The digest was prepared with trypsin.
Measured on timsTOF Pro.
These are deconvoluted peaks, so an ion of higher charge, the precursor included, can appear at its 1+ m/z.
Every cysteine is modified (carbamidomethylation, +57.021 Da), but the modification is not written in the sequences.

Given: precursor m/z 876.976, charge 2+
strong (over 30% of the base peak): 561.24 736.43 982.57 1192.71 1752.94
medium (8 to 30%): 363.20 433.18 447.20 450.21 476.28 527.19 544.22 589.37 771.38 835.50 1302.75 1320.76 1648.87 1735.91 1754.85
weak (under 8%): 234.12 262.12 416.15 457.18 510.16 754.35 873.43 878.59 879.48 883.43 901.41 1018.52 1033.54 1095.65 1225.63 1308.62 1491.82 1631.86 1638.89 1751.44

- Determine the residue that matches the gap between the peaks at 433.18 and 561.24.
  Spacing 128.06 -> glutamine (Q), residue mass 128.06.

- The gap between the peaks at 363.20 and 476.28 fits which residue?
  Observed 113.08, residue mass 113.08, matched to leucine or isoleucine (L/I).

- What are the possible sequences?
  NFGNQPIFVFLLSTR
Reliability: high, 99%

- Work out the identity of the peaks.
  p = 1752.94, y10 = 1192.71, b5 = 561.24, y6 = 736.43, y8 = 982.57, y7 = 835.50, y5 = 589.37, b5-NH3 = 544.22, b4 = 433.18, y11 = 1320.76, y3 = 363.20, y11-H2O = 1302.75, y4 = 476.28, int(FGNQ) = 447.20, b7 = 771.38, b7-NH3 = 754.35, y9 = 1095.65, b2 = 262.12, a2 = 234.12, y14 = 1638.89, b8-NH3 = 901.41, b4-NH3 = 416.15, y13 = 1491.82

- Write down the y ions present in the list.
  y3, y4, y5, y6, y7, y8, y9, y10, y11, y13 and y14.

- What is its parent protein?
  Chromodomain-helicase-DNA-binding protein 1-like (Chd1l, Q9CXF7), residues 402 to 416.

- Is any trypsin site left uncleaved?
  No site was missed.

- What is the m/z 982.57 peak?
  m/z 982.57 is assigned as y8, that is, the last 8 residues (FVFLLSTR), charge 1+.